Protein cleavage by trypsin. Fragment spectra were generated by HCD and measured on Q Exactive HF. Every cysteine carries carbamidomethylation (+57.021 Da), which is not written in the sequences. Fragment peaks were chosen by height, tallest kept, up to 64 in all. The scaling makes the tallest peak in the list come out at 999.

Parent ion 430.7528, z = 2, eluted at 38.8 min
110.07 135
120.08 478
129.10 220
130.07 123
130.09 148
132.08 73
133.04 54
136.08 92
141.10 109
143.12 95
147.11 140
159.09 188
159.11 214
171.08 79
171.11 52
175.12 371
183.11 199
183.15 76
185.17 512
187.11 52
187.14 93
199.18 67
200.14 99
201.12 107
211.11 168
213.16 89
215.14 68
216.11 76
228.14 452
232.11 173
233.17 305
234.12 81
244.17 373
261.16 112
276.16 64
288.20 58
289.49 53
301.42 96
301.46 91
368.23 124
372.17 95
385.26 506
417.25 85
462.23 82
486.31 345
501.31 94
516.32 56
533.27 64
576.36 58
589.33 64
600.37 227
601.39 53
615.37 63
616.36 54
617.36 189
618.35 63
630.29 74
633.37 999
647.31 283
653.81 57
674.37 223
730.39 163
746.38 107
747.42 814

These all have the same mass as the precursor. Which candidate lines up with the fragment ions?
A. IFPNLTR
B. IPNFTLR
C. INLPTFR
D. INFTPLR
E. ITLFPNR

D. Matched b and y fragment ions: 3 for A, 3 for B, 4 for C, 7 for D and 4 for E.

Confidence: 99%
Annotation: y5 (633.37); y6 (747.42); y3 (385.26); immonium F (120.08); b2 (228.14); y1 (175.12); y4 (486.31); b2-NH3 (211.11); y6-NH3 (730.39); y3-NH3 (368.23); a2 (200.14); y5-H2O (615.37); y2 (288.20)